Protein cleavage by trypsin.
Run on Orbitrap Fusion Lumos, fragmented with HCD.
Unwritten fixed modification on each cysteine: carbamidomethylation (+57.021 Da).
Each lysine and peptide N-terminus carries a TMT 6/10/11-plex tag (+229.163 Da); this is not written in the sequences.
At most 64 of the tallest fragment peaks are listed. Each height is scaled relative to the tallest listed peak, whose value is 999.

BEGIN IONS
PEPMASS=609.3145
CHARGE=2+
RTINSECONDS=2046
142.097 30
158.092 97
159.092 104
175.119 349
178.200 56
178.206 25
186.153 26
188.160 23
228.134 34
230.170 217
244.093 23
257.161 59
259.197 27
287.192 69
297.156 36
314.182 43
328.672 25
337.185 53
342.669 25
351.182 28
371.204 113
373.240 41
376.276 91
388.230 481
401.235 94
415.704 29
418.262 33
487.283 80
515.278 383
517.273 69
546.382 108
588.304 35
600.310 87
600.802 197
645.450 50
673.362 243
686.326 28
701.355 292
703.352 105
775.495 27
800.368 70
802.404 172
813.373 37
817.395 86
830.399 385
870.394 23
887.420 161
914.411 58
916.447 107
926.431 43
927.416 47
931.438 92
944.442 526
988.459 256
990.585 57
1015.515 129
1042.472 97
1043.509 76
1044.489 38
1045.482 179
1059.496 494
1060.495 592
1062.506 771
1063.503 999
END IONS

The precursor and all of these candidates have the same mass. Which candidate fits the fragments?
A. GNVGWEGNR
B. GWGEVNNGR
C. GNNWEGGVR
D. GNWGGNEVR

Candidate C, GNNWEGGVR.

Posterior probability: 0.99
Assignments: y1-NH3 158.092, immonium W 159.092, y1 175.119, cleaved tag 230.170, internal-EGG 244.093, y2-NH3 257.161, a1 259.197, b1 287.192, y3-NH3 314.182, y4-NH3 371.204, a2 373.240, y4 388.230, b2 401.235, a3 487.283, b3 515.278, y5 517.273, precursor-H2O++ 600.310, precursor-NH3++ 600.802, a4 673.362, y6-NH3 686.326, b4 701.355, y6 703.352, y7-NH3 800.368, a5 802.404, b5-NH3 813.373, y7 817.395, b5 830.399, b6-NH3 870.394, b6 887.420, y8-NH3 914.411, a7 916.447, b7-H2O 926.431, b7-NH3 927.416, y8 931.438, b7 944.442, a8 1015.515, b8 1043.509